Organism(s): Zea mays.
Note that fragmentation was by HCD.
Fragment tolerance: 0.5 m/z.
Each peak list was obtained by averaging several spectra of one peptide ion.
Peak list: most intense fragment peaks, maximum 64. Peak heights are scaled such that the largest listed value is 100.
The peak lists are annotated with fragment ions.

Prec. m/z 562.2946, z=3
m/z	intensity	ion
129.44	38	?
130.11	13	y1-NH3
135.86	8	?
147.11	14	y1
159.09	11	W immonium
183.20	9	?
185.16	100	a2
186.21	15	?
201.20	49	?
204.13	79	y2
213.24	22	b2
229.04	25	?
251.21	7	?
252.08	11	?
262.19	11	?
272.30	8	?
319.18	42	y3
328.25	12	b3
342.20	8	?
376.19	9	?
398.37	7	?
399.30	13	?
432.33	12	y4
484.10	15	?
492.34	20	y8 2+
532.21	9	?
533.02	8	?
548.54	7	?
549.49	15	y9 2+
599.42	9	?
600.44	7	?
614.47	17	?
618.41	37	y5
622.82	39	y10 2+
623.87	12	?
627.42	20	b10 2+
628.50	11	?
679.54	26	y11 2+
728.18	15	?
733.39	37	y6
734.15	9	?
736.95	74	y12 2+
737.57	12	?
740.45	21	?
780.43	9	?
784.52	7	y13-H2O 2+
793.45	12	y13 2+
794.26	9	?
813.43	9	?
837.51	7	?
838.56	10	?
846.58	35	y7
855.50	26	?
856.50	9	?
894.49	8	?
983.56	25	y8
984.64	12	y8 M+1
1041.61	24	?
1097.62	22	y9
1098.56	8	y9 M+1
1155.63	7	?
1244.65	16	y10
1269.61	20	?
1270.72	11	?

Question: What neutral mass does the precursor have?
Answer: With 1.00728 as the proton mass, (m/z − 1.00728) × 3 = 1683.862 Da.

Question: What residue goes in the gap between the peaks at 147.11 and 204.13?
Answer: The residue mass of glycine (G) is 57.02, which matches the gap of 57.02.

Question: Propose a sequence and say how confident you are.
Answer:
* VLDIFNHLDWLDGK | confident, 99%

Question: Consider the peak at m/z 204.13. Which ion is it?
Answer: At m/z 204.13: y2, corresponding to the last 2 residues (GK), charge 1+.